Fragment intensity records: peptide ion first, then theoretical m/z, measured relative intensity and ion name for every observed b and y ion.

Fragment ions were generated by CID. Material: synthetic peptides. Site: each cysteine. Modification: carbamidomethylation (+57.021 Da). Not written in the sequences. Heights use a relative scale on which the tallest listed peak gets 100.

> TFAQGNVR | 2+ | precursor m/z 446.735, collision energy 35
{175.119, 3} y1
{223.130, 1} y4²⁺
{249.123, 40} b2
{274.187, 2} y2
{287.159, 1} y5²⁺
{320.160, 12} b3
{322.677, 7} y6²⁺
{388.230, 2} y3
{396.212, 6} y7²⁺
{505.241, 1} b5
{573.310, 22} y5
{619.283, 1} b6
{644.347, 100} y6
{718.352, 1} b7
{791.416, 1} y7

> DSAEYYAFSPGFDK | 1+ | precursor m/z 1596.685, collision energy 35
{466.230, 2} y4
{563.282, 100} y5
{566.209, 2} b5
{650.314, 77} y6
{729.273, 2} b6
{797.383, 30} y7
{800.310, 5} b7
{868.420, 30} y8
{947.378, 8} b8
{1031.483, 11} y9
{1034.410, 8} b9
{1194.547, 18} y10
{1323.589, 6} y11
{1481.658, 9} y13

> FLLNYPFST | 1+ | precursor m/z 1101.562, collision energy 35
{354.166, 1} y3
{374.244, 3} b3
{451.219, 70} y4
{488.287, 4} b4
{614.282, 42} y5
{651.350, 100} b5
{728.325, 16} y6
{748.403, 4} b6
{841.409, 20} y7
{895.471, 24} b7
{954.493, 7} y8
{982.503, 79} b8

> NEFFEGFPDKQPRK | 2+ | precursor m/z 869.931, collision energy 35
{303.214, 1} y2
{391.161, 23} b3
{400.267, 16} y3
{434.754, 1} y7²⁺
{508.288, 1} y8²⁺
{528.325, 34} y4
{536.799, 6} y9²⁺
{538.230, 5} b4
{601.320, 4} y10²⁺
{606.272, 1} b10²⁺
{656.420, 100} y5
{667.272, 7} b5
{670.301, 1} b11²⁺
{674.854, 12} y11²⁺
{724.294, 5} b6
{748.388, 56} y12²⁺
{771.447, 5} y6
{796.878, 29} b13²⁺
{812.910, 10} y13²⁺
{1015.568, 11} y8
{1072.590, 43} y9
{1083.442, 8} b9
{1201.632, 14} y10
{1211.537, 3} b10
{1339.595, 8} b11
{1348.701, 10} y11
{1436.648, 1} b12
{1495.769, 2} y12
{1592.749, 1} b13

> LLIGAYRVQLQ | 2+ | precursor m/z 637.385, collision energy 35
{227.175, 18} b2
{260.160, 27} y2
{322.198, 1} y5²⁺
{340.259, 9} b3
{388.219, 9} y3
{394.245, 1} b7²⁺
{397.281, 4} b4
{439.248, 1} y7²⁺
{468.318, 17} b5
{487.287, 10} y4
{507.808, 13} b9²⁺
{524.301, 100} y9²⁺
{564.350, 27} b10²⁺
{580.843, 9} y10²⁺
{631.381, 1} b6
{643.389, 14} y5
{787.482, 17} b7
{806.452, 45} y6
{877.489, 13} y7
{886.551, 27} b8
{934.510, 62} y8
{1014.609, 60} b9
{1047.595, 27} y9
{1127.693, 42} b10
{1160.679, 1} y10

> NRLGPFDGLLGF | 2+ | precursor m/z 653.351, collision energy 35
{223.108, 13} y2
{271.151, 9} b2
{336.192, 18} y3
{343.193, 1} b6²⁺
{384.235, 6} b3
{441.257, 11} b4
{449.276, 2} y4
{485.759, 25} b9²⁺
{506.297, 12} y5
{538.310, 1} b5
{542.301, 100} b10²⁺
{570.812, 72} b11²⁺
{596.330, 3} y11²⁺
{621.324, 7} y6
{685.378, 10} b6
{768.393, 1} y7
{800.405, 16} b7
{857.426, 5} b8
{865.445, 8} y8
{922.467, 9} y9
{970.510, 61} b9
{1035.551, 12} y10
{1083.595, 42} b10
{1140.616, 5} b11

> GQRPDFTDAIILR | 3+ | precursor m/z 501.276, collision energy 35
{144.605, 1} y2²⁺
{175.119, 4} y1
{186.087, 2} b2
{201.147, 6} y3²⁺
{220.124, 1} b4²⁺
{257.689, 4} y4²⁺
{277.638, 1} b5²⁺
{288.203, 17} y2
{293.208, 2} y5²⁺
{342.188, 10} b3
{350.721, 7} y6²⁺
{351.172, 7} b6²⁺
{401.245, 100} y7²⁺
{401.287, 100} y3
{401.696, 100} b7²⁺
{439.241, 4} b4
{459.209, 28} b8²⁺
{474.779, 5} y8²⁺
{494.728, 23} b9²⁺
{514.371, 42} y4
{532.293, 1} y9²⁺
{551.270, 46} b10²⁺
{554.268, 3} b5
{580.819, 2} y10²⁺
{585.408, 21} y5
{607.812, 24} b11²⁺
{658.870, 5} y11²⁺
{664.354, 13} b12²⁺
{700.435, 18} y6
{701.337, 12} b6
{722.899, 3} y12²⁺
{801.483, 13} y7
{802.384, 10} b7
{917.411, 3} b8
{948.551, 1} y8
{988.448, 6} b9
{1101.532, 1} b10
{1214.616, 1} b11

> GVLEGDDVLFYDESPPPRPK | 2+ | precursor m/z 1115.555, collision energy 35
{399.224, 3} b4
{400.267, 2} y3
{456.245, 2} b5
{497.319, 6} y4
{571.272, 8} b6
{593.299, 8} y10²⁺
{594.372, 15} y5
{666.833, 7} y11²⁺
{686.299, 10} b7
{691.425, 98} y6
{723.375, 4} y12²⁺
{772.909, 14} y13²⁺
{778.457, 54} y7
{785.368, 17} b8
{830.422, 26} y14²⁺
{887.936, 13} y15²⁺
{898.452, 14} b9
{907.500, 100} y8
{916.447, 25} y16²⁺
{980.968, 11} y17²⁺
{1022.527, 50} y9
{1037.510, 26} y18²⁺
{1042.502, 22} b19²⁺
{1045.520, 26} b10
{1087.044, 7} y19²⁺
{1185.590, 78} y10
{1208.583, 9} b11
{1323.610, 23} b12
{1332.658, 87} y11
{1445.742, 62} y12
{1452.653, 11} b13
{1539.685, 17} b14
{1544.811, 29} y13
{1636.738, 3} b15
{1659.838, 12} y14
{1733.791, 4} b16
{1774.865, 5} y15
{1831.886, 12} y16
{1960.929, 3} y17
{1986.944, 5} b18

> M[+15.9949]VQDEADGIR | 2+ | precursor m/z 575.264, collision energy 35
{175.119, 9} y1
{247.111, 26} b2
{266.148, 1} y5²⁺
{288.203, 2} y2
{330.669, 1} y6²⁺
{345.224, 27} y3
{375.170, 24} b3
{388.183, 1} y7²⁺
{452.212, 8} y8²⁺
{460.251, 25} y4
{490.197, 11} b4
{531.289, 34} y5
{619.239, 16} b5
{660.331, 17} y6
{690.276, 9} b6
{775.358, 66} y7
{805.303, 14} b7
{862.325, 1} b8
{903.417, 100} y8
{975.409, 21} b9
{1002.485, 5} y9